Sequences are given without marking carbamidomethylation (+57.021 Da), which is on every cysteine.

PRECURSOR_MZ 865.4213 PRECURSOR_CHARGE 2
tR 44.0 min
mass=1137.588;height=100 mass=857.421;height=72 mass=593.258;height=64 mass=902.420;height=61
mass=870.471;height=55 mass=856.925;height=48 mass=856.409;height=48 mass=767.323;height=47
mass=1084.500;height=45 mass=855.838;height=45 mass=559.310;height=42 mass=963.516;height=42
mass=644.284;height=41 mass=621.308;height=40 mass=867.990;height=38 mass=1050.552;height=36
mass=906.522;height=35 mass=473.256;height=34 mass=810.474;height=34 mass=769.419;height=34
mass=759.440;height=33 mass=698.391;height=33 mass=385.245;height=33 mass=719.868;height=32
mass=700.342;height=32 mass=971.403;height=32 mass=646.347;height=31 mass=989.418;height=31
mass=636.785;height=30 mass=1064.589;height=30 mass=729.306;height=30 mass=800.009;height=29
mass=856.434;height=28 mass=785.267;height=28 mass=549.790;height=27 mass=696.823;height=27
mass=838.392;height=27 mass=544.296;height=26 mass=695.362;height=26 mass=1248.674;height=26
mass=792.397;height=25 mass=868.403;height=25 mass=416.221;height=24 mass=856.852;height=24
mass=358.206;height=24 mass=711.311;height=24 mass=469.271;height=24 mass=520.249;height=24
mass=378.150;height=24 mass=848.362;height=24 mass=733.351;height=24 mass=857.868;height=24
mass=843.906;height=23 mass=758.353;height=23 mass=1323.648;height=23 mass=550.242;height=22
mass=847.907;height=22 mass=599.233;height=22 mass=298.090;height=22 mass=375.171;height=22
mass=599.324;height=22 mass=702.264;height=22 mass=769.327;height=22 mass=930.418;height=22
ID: KYDADSSGFISAAELR
Est. probability: 0.99
Formula: C75H116N20O27
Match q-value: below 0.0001
Residues the ladder does not order: K1-D3, A4-D5, A12-R16
Fragment matches:
y9-18(2+) 473.256
y5 559.310
b5 593.258
y6 646.347
y7 759.440
b7 767.323
prec-18(2+) 856.409
prec-17(2+) 856.925
prec-17(2+) isotope 857.421
y8 906.522
y9 963.516
b9 971.403
y10 1050.552
b10 1084.500
y11 1137.588
y13 1323.648

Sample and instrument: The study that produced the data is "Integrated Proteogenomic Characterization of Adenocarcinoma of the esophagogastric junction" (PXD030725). Source organism: Homo sapiens. Conditions of this sample: material: esophagogastric junction tissue. Protein digestion was performed with trypsin. Acquisition instrument: autoflex.